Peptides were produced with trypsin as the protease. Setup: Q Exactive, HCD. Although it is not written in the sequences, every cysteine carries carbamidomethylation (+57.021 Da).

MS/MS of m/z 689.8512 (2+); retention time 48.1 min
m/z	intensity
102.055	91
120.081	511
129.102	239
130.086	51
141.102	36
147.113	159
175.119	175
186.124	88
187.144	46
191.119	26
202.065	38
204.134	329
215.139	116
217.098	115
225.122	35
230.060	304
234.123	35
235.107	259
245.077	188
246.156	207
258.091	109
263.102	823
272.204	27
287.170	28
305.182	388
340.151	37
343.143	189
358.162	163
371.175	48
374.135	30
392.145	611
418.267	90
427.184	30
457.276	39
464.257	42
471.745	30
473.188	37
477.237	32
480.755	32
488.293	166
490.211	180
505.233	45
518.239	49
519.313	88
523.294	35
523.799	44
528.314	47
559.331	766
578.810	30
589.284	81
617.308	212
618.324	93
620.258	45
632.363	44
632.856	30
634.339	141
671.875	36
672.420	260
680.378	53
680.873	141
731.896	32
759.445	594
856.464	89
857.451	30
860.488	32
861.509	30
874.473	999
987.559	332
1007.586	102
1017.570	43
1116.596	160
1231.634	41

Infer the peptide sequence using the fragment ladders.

For the precursor at m/z 689.8512 in charge state 2+, the neutral mass is 1377.688 Da.

Here is the y series, read from the C-terminus and starting from water plus a proton (19.018):
y1 175.119: +156.101 = R
y2 246.156: +71.037 = A
y(n) 488.293: +242.137 = a mass that would fit E + L/I, or K + N
y(n) 559.331: +71.038 = A
y(n) 672.420: +113.089 = L/I
y(n) 759.445: +87.025 = S
y(n) 874.473: +115.028 = D
y(n) 987.559: +113.086 = L/I
y(n) 1116.596: +129.037 = E
y(n) 1231.634: +115.038 = D
Going from the last y ion to the whole peptide (MH+): 147.06 = F

b series from the N-terminal end, starting value H+ (1.007):
b2 263.102: +262.095 = a mass that would fit D + F, or M + M
b3 392.145: +129.043 = E
b4 505.233: +113.088 = L/I
b5 620.258: +115.025 = D

These singly charged ions give only part of the sequence: FDELDSLA{242.137}AR. Leu and Ile weigh the same, so both are written L.

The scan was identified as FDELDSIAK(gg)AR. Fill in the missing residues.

The gap of 242.137 is K(gg), calculated 242.138.
Peptide mass: 1377.689 Da (calculated).

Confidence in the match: 0.99
Fragment annotation:
874.473 y7
263.102 b2
559.331 y4
392.145 b3
759.445 y6
120.081 imm(F)
987.559 y8
672.420 y5
235.107 a2
246.156 y2
245.077 internal DE
175.119 y1
488.293 y3
358.162 internal DEL
1116.596 y9
102.055 imm(E)
856.464 y7-H2O
505.233 b4
620.258 b5
1231.634 y10
473.188 internal DELD
340.151 internal DEL-H2O
477.237 a4
374.135 b3-H2O
857.451 y7-NH3